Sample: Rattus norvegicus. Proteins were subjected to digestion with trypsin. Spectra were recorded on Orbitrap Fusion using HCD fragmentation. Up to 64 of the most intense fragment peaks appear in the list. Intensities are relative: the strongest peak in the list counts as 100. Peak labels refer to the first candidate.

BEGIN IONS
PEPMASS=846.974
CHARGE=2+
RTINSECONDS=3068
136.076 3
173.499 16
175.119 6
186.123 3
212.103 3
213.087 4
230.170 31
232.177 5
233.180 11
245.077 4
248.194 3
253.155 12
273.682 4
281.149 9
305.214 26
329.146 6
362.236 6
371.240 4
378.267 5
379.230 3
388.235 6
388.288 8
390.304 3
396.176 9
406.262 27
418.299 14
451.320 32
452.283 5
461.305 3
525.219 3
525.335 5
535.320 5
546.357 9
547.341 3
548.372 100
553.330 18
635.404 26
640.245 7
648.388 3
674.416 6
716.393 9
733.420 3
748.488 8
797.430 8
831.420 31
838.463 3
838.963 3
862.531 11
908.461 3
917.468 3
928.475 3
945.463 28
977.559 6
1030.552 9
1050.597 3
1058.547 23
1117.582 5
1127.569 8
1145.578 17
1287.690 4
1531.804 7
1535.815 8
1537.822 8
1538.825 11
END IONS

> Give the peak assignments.
imm Y	136.076
intact tag	305.214
a1	378.267
b1	406.262
y1	451.320
a2	525.335
b2-H2O	535.320
y2	548.372
b2	553.330
y3	635.404
b3	716.393
y4	748.488
b4	831.420
prec-NH3 2+	838.463
prec-NH3 2+ isotope	838.963
y5	862.531
a5	917.468
b5	945.463
y6	977.559
a6	1030.552
b6	1058.547
a7	1117.582
b7-H2O	1127.569
b7	1145.578
y8	1287.690

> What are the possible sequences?
(tmtpro)-TFYDNLSPK(tmtpro) - 99%

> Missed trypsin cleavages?
Zero missed sites.

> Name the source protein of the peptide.
5'-nucleotidase, cytosolic IA (Nt5c1a, D3ZVD3), residues 61 to 69.

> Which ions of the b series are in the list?
b1, b2, b3, b4, b5, b6 and b7.

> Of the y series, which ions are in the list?
y1, y2, y3, y4, y5, y6 and y8.